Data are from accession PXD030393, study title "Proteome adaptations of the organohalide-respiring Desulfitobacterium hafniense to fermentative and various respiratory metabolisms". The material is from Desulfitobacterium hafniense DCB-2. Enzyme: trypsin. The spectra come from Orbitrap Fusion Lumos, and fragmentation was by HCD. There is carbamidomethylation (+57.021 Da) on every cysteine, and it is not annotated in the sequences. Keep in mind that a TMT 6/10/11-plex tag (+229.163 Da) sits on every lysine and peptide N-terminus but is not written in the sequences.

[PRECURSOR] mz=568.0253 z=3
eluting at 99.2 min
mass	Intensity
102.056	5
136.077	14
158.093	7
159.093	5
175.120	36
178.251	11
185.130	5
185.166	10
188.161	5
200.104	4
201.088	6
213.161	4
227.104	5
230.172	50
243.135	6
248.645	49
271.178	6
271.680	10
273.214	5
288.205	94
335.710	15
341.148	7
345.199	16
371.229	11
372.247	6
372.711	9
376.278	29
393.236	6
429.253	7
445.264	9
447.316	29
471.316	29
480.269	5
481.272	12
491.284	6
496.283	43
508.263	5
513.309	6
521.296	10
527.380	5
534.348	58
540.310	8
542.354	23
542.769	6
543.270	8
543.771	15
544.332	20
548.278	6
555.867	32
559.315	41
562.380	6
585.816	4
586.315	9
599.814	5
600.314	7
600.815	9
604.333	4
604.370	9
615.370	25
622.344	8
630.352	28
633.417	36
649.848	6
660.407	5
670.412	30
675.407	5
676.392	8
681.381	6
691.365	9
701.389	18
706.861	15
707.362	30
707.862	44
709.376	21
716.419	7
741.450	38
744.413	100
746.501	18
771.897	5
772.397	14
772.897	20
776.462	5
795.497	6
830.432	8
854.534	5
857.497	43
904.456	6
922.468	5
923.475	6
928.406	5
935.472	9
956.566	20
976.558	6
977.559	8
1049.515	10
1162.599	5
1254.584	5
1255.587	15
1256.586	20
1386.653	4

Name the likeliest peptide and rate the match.
SGAVAEIVIVSAK [99%]

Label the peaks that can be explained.
m/z 102.056: imm. E
m/z 230.172: intact tag
m/z 371.229: int IVSA
m/z 376.278: y1
m/z 445.264: b3
m/z 447.316: y2
m/z 471.316: y7-17^2
m/z 534.348: y3
m/z 544.332: b4
m/z 615.370: b5
m/z 633.417: y4
m/z 716.419: a6
m/z 744.413: b6
m/z 746.501: y5
m/z 857.497: b7
m/z 956.566: b8

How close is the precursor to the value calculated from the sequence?
Error in ppm: +5.8 (calculated m/z 568.0220).

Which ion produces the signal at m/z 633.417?
m/z: 633.417 | Ion: y4 | Description: the last 4 residues (VSAK), charge 1+

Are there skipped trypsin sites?
None present.

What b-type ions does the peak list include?
b3, b4, b5, b6, b7 and b8.